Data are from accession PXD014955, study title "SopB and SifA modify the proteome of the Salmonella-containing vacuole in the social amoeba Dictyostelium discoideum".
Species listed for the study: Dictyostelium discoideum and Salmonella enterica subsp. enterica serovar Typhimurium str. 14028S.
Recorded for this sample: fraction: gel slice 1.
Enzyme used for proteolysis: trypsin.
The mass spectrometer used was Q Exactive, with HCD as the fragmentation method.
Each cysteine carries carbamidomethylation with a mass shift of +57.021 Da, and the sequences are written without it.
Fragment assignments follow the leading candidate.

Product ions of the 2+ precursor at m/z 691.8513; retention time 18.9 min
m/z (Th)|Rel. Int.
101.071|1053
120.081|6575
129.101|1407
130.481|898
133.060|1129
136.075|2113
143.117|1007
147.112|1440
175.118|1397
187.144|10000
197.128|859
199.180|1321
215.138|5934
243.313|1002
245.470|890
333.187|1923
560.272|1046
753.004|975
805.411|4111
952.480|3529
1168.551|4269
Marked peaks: [(175.118, "y1+ +R"), (333.187, "y3+ +SA"), (805.411, "y7+"), (952.480, "y8+ +F"), (1168.551, "y10+ +TD"), (215.138, "b2+ +TL"), (197.128, "b2-H2O+"), (560.272, "b5-H2O+"), (187.144, "a2+"), (120.081, "imm(F)")]
Suggested sequence: TLTDFIPFDSAR
Confidence: fairly confident, 90%
Modifications: none
Formula: C63H95N15O20
Monoisotopic mass: 1381.6878 Da
Precursor mass error: +0.2 ppm
Share of listed intensity explained: 75%
Protein's organism: Dictyostelium discoideum
Stretches of unproven order: T1-L2, T3-D4, I6-D9, S10-A11